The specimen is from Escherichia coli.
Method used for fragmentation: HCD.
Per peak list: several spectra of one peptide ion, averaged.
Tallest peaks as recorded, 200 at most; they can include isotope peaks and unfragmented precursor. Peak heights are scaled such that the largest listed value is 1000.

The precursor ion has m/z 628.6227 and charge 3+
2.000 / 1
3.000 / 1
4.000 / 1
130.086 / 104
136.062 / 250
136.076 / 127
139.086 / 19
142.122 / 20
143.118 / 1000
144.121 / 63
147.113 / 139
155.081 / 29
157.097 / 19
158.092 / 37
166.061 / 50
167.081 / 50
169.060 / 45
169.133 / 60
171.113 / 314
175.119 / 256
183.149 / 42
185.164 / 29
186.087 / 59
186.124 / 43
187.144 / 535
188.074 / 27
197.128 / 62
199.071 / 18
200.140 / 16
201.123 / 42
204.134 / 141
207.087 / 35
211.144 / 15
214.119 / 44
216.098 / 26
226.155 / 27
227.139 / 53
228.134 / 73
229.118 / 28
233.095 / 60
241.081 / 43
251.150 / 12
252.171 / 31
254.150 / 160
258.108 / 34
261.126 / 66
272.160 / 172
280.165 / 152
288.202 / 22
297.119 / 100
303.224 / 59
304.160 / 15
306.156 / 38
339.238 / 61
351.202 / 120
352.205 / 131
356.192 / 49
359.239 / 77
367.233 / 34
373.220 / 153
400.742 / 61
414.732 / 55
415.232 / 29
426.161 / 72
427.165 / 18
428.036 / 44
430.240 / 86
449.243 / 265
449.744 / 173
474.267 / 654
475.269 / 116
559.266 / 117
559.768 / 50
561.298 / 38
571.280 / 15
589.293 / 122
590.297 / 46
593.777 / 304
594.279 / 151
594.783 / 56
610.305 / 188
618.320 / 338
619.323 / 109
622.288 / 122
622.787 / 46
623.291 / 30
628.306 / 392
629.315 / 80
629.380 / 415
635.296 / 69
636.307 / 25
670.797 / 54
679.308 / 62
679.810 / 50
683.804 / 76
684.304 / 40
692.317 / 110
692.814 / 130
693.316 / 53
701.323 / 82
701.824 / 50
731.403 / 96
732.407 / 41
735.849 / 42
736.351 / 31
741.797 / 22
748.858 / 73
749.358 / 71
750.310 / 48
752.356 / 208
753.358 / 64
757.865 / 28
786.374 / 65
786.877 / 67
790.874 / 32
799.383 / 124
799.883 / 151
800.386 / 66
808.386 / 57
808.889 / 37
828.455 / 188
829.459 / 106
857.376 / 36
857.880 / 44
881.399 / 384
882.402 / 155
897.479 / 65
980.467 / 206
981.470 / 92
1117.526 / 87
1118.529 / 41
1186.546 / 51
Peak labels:
m/z 136.08: imm. Y
m/z 143.12: a(2)
m/z 144.12: a(2) iso1
m/z 158.09: y(1)-NH3
m/z 171.11: b(2)
m/z 175.12: y(1)
m/z 200.14: int. IN-CO
m/z 201.12: int. VE-CO
m/z 216.10: int. NT
m/z 228.13: int. IN
m/z 229.12: int. VE
m/z 254.15: b(3)-H2O
m/z 272.16: b(3)
m/z 356.19: y(3)-NH3
m/z 367.23: b(4)-H2O
m/z 373.22: y(3)
m/z 474.27: y(4)
m/z 475.27: y(4) iso1
m/z 559.27: y(9)++
m/z 559.77: y(9)++ iso1
m/z 571.28: y(5)-H2O
m/z 589.29: y(5)
m/z 590.30: y(5) iso1
m/z 593.78: y(10)-H3PO4++
m/z 594.28: y(10)-H3PO4++ iso1
m/z 594.78: y(10)-H3PO4++ iso2
m/z 701.32: y(12)-H3PO4++
m/z 701.82: y(12)-H3PO4++ iso1
m/z 741.80: y(12)-NH3++
m/z 750.31: y(12)++
m/z 752.36: y(6)
m/z 753.36: y(6) iso1
m/z 757.87: y(13)-H3PO4++
m/z 808.39: y(14)-H3PO4++
m/z 808.89: y(14)-H3PO4++ iso1
m/z 857.38: y(14)++
m/z 857.88: y(14)++ iso1
m/z 881.40: y(7)
m/z 882.40: y(7) iso1
m/z 980.47: y(8)
m/z 981.47: y(8) iso1
m/z 1117.53: y(9)
m/z 1118.53: y(9) iso1
m/z 1186.55: y(10)-H3PO4
Ranked matches:
  GITINTS[Phospho]HVEYDTPTR, 0.95
Mods: phosphorylation on S7
Calculated mass: 1882.8462 Da
Intensity explained: 44%
Bond coverage: 11 of 15
Order taken from the database: G1-I2, N5-S7, P14-T15